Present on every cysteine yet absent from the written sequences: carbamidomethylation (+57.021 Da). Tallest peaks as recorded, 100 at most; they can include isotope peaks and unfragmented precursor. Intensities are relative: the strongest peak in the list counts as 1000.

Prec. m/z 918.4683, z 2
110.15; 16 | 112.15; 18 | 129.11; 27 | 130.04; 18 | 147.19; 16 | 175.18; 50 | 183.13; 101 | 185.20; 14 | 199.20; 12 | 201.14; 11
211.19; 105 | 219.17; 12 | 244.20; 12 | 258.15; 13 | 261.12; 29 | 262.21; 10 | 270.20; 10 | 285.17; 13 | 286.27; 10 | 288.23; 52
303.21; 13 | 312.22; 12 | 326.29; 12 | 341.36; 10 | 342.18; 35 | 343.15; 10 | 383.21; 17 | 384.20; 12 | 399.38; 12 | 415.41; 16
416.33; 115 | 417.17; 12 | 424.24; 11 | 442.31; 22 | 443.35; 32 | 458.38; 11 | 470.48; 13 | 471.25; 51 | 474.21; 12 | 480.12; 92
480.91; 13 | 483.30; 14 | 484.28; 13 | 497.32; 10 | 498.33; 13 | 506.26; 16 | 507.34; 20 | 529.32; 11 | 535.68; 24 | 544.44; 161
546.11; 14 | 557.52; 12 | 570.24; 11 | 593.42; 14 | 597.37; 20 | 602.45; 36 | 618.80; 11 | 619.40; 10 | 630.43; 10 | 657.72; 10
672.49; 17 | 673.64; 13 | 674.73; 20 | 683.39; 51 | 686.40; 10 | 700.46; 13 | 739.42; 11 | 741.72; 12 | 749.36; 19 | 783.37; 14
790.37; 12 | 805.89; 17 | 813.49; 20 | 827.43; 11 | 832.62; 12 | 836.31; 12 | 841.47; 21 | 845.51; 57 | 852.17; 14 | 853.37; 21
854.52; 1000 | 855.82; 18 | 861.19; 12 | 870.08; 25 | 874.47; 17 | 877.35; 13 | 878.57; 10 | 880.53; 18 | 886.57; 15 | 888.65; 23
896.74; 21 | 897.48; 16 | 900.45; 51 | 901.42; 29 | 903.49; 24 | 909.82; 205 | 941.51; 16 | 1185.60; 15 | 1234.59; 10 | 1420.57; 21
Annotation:
416.33 y3
602.45 y5
480.12 y8++
544.44 y9++
683.39 y11++
870.08 y14++
211.19 b2
342.18 b3
471.25 b4
1420.57 b12
845.51 b14++
129.11 y1-H2O
854.52 y7-NH3
183.13 a2
443.35 a4
909.82 precursor-H2O++
417.17 y3 isotope
Ranked matches:
1) (+26.02)-ALMEYDESLRGELRK (0.85)
Modifications: an acetaldehyde adduct on the N-terminus | Theoretical neutral mass: 1834.9247 Da | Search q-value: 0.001 | Measured neutral mass: 1834.922 Da

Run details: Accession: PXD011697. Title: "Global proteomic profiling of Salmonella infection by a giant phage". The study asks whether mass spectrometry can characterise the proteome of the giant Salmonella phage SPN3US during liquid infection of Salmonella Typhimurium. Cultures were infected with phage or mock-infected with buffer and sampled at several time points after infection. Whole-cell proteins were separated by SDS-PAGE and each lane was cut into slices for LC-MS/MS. The sample: organism: Salmonella enterica serovar Typhimurium; material: cells; medium: M9CA medium with glucose. The protease used was trypsin. Instrument = Orbitrap Fusion Lumos. The fragment scans are low resolution (about ±0.5 m/z).